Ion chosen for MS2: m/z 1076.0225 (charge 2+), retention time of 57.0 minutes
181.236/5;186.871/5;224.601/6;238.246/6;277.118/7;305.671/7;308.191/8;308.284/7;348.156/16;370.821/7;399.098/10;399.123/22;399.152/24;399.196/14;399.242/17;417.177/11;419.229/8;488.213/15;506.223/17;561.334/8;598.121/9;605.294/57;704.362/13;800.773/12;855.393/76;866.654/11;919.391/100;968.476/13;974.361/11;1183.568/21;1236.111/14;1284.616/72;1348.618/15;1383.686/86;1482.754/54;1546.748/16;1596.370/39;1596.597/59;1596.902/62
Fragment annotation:
m/z 919.391: y7
m/z 1348.618: y11
m/z 1546.748: y13
m/z 506.223: b5
m/z 605.294: b6
m/z 704.362: b7
m/z 855.393: y7-CH4SO
m/z 968.476: y8-CH4SO
m/z 1183.568: y10-CH4SO
m/z 1284.616: y11-CH4SO
m/z 1383.686: y12-CH4SO
m/z 1482.754: y13-CH4SO
m/z 417.177: b4-H2O
m/z 488.213: b5-H2O
m/z 348.156: internal-AFE
Top candidate: SAFEAVVVTNTLPQEENM[Oxidation]R [0.90]
Modified residues: oxidation on M18
Elemental formula: C91H147N25O33S
Precursor error: -0.4 ppm
From protein: ribose-phosphate diphosphokinase (G4VE33)
Neutral mass: 2150.030 Da

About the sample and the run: Sample species: Schistosoma mansoni. The sample: material: esophageal fragment of adult worm; time: adult, 45 days after mouse infection. The peptides come from proteins digested with trypsin. The spectra were recorded on Q Exactive HF.